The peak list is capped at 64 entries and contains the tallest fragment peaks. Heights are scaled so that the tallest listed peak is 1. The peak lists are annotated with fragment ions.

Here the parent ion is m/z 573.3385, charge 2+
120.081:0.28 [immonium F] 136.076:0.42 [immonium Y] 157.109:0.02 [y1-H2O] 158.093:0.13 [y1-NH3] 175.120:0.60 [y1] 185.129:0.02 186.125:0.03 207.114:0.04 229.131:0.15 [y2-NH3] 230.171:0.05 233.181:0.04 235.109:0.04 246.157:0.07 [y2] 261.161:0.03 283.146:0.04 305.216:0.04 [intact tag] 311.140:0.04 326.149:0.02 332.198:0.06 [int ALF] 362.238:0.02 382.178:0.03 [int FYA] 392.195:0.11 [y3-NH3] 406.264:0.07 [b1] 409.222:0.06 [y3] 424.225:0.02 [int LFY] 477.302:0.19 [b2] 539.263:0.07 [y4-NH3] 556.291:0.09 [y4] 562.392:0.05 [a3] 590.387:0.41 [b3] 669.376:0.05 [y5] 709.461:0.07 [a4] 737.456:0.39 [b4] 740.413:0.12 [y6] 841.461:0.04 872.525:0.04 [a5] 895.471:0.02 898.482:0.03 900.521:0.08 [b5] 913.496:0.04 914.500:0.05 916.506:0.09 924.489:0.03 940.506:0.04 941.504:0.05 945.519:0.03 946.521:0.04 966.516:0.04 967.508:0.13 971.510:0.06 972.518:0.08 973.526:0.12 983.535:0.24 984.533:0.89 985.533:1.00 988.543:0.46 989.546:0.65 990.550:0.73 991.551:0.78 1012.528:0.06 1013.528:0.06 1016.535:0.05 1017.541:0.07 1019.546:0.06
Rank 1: [+304.2071]-TALFYAR
Assignment confidence: 99%
Modifications: a TMTpro tag on the N-terminus
Error: +5.2 ppm
Share of listed intensity explained: 36%
Backbone bonds with an ion: 6 of 6
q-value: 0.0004
From protein: Arf-GAP with GTPase, ANK repeat and PH domain-containing protein 2 (Agap2, Q3UHD9)
Taxon: Mus musculus
Measured neutral mass: 1144.662 Da

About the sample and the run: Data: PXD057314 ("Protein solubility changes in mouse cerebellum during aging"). The sample is from Mus musculus. Sample conditions: run type: fraction series; material: cerebellum; fraction: 20. The peptides result from digestion with trypsin. Fragment spectra were generated by HCD and measured on Orbitrap Exploris 480.